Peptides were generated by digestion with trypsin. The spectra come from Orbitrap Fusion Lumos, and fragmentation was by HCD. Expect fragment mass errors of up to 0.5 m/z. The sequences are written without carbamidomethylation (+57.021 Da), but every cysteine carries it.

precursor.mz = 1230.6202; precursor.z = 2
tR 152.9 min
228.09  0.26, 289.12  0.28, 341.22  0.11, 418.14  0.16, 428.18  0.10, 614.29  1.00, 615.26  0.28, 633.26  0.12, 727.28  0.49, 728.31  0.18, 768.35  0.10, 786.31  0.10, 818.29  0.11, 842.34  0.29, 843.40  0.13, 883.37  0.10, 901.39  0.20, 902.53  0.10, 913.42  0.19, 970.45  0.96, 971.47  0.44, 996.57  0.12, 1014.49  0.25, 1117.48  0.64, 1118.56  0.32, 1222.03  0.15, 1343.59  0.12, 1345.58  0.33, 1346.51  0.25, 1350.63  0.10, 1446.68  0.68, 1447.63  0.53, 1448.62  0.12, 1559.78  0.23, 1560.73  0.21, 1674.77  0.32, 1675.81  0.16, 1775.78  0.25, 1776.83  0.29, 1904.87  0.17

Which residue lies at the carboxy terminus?
Arginine (R)

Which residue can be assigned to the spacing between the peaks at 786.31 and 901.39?
The gap equals 115.08 and corresponds to aspartate (D), which has a residue mass of 115.03.

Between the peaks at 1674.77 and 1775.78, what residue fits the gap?
A gap of 101.01 fits threonine (T), residue mass 101.05.

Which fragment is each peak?
289.12 = y3 +GGR, 418.14 = y4 +E, 614.29 = y6 +PV, 727.28 = y7 +L, 842.34 = y8 +D, 913.42 = y9 +A, 970.45 = y10 +G, 1117.48 = y11 +F, 1345.58 = y13 +DL, 1446.68 = y14 +T, 1559.78 = y15 +I, 1674.77 = y16 +D, 1775.78 = y17 +T, 228.09 = b2 +IN, 341.22 = b3 +L, 428.18 = b4 +S, 786.31 = b7 +EQT, 901.39 = b8 +D, 1014.49 = b9 +I, 1343.59 = b12 +TDL, 768.35 = b7-H2O, 883.37 = b8-H2O, 996.57 = b9-H2O, 615.26 = y6 isotope, 728.31 = y7 isotope, 843.40 = y8 isotope, 902.53 = b8 isotope, 971.47 = y10 isotope, 1118.56 = y11 isotope, 1346.51 = y13 isotope, 1447.63 = y14 isotope, 1560.73 = y15 isotope, 1675.81 = y16 isotope, 1776.83 = y17 isotope

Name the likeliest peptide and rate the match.
INLSEQTDITDLFGADLPVEGGR (0.99)

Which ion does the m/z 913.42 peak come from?
m/z 913.42 represents y9, namely the last 9 residues (ADLPVEGGR), charge 1+.